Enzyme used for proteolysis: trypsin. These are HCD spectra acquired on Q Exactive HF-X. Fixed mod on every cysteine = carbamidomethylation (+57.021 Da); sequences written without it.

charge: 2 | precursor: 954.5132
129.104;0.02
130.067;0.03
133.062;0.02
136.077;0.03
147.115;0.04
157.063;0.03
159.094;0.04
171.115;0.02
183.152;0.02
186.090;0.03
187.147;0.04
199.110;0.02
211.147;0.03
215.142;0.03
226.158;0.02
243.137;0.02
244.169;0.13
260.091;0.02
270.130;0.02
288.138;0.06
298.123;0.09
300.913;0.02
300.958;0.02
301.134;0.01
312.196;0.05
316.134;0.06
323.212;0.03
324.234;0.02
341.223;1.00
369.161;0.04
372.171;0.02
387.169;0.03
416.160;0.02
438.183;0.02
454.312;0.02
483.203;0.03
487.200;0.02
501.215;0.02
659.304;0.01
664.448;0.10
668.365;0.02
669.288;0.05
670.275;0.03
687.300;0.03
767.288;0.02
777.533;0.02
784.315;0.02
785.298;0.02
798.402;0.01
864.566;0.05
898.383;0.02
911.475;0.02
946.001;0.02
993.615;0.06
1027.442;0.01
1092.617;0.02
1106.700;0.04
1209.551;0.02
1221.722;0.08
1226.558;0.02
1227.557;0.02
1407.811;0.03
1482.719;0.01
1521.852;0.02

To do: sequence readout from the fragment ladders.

The neutral mass is 1907.012 Da for the 2+ precursor at m/z 954.5132.

y ions read from the C-terminal end; the starting point is water plus a proton (19.018):
y1 147.115: +128.097 = K
y2 244.169: +97.054 = P
y3 341.223: +97.054 = P
y4 454.312: +113.089 = L/I
y6 664.448: +210.136 = possibly L/I + P
y7 777.533: +113.085 = L/I
y8 864.566: +87.033 = S
y9 993.615: +129.049 = E
y10 1106.700: +113.085 = L/I
y11 1221.722: +115.022 = D
y12 1407.811: +186.089 = W
y13 1521.852: +114.041 = N
Interval from the last y ion to the full peptide (MH+): 386.17 = a gap, left open

b series, N-terminal residue first, counted from a proton (1.007):
b2 316.134: +315.127 = possibly E + W
b3 387.169: +71.035 = A
b4 501.215: +114.046 = N
b5 687.300: +186.085 = W

What the steps support is [315.127 Da]ANWDLESL[210.136 Da]LPPK; they leave the rest open. Each L may be isoleucine.

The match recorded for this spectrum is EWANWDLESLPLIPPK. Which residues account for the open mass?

- EW: calculated 315.122, observed 315.127
- PL: calculated 210.137, observed 210.136
Its calculated mass is 1906.983 Da, and the precursor gives 1907.012.

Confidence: secure, 99%
Peak labels: 129.104 [y1-H2O] | 147.115 [y1] | 159.094 [imm. W] | 183.152 [int LP-CO] | 186.090 [int AN] | 211.147 [int LP] | 215.142 [int LE-CO] | 226.158 [y2-H2O] | 243.137 [int LE] | 244.169 [y2] | 288.138 [a2] | 298.123 [b2-H2O] | 301.134 [int NW] | 316.134 [b2] | 323.212 [y3-H2O] | 324.234 [int LPL] | 341.223 [y3] | 369.161 [b3-H2O] | 372.171 [int WAN] | 387.169 [b3] | 416.160 [int NWD] | 454.312 [y4] | 483.203 [b4-H2O] | 487.200 [int ANWD] | 501.215 [b4] | 659.304 [a5] | 664.448 [y6] | 669.288 [b5-H2O] | 670.275 [b5-NH3] | 687.300 [b5] | 777.533 [y7] | 784.315 [b6-H2O] | 785.298 [b6-NH3] | 864.566 [y8] | 898.383 [b7-NH3] | 946.001 [prec-NH3(2+)] | 993.615 [y9] | 1106.700 [y10] | 1221.722 [y11] | 1226.558 [b10-H2O] | 1227.557 [b10-NH3] | 1407.811 [y12] | 1521.852 [y13]